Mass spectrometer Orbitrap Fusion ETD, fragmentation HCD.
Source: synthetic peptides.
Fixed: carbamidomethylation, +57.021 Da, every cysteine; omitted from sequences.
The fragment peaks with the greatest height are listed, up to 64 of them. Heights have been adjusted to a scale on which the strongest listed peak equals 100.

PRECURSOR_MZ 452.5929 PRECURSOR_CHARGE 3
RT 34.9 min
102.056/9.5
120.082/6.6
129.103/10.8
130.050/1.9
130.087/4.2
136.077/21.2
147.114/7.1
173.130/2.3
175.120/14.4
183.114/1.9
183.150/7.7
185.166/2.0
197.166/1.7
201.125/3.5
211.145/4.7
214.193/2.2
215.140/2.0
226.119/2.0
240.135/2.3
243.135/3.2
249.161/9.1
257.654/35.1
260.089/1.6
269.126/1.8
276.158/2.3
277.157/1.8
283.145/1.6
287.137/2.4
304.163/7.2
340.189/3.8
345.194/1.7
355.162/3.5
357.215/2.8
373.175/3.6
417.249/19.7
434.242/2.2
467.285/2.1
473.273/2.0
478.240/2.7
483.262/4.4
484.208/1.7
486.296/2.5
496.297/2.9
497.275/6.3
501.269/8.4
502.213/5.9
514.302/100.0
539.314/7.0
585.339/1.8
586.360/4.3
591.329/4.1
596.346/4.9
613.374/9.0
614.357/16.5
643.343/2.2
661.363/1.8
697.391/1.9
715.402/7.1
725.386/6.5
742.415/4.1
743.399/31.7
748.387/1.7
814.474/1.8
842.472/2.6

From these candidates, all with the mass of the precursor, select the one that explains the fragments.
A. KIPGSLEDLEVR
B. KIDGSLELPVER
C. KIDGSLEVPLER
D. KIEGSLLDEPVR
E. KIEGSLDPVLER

C, KIDGSLEVPLER.

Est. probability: 99%
Fragment matches: immonium E 102.056; int SL-CO 173.130; y1 175.120; int SL-H2O 183.114; int PL-CO 183.150; int SL 201.125; int PL 211.145; a2 214.193; int LE-CO 215.140; int LE 243.135; y4^2 257.654; int DGS 260.089; y2-NH3 287.137; y2 304.163; b3-NH3 340.189; b3 357.215; int IDGS 373.175; y3 417.249; a5 473.273; b5-H2O 483.262; y4-H2O 496.297; y4-NH3 497.275; b5 501.269; y4 514.302; a6 586.360; b11^2 591.329; b6-H2O 596.346; y5 613.374; b6 614.357; a7 715.402; b7-H2O 725.386; y6 742.415; b7 743.399; a8 814.474; b8 842.472